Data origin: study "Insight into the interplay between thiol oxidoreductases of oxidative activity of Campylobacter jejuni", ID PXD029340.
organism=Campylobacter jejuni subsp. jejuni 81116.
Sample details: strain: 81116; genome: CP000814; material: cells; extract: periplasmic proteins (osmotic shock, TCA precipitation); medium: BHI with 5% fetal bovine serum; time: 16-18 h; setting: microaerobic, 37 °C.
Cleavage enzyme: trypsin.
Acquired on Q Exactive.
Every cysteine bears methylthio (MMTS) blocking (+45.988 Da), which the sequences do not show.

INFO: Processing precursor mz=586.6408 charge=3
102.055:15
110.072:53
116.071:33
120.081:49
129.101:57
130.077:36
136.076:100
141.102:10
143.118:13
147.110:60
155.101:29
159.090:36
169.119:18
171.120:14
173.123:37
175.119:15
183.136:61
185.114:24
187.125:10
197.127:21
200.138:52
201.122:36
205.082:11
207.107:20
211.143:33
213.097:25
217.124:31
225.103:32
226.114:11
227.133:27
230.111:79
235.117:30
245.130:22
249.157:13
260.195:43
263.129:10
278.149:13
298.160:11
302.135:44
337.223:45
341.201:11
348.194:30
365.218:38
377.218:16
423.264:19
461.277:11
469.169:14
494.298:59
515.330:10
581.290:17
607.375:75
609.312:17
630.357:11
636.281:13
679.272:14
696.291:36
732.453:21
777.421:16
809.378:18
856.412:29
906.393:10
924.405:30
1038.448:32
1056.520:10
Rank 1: NLSHEDIDNIIAYIK [confident]
PTMs: none; Error: +0.6 ppm; Cleavages seen: 9 of 14; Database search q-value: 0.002; Neutral mass: 1756.901 Da; Residues whose order the peaks leave open: N1-D6
Fragment assignments:
  136.076 immonium Y
  607.375 y5+
  147.110 y1+
  494.298 y4+
  129.101 y1-H2O+
  110.072 immonium H
  200.138 a2+
  260.195 y2+
  696.291 b6+
  1038.448 b9+
  348.194 int(IAY)
  924.405 b8+
  423.264 y3+
  809.378 b7+
  102.055 immonium E
  469.169 int(SHED)
  679.272 b6-NH3+
  461.277 int(IIAY)
  906.393 b8-H2O+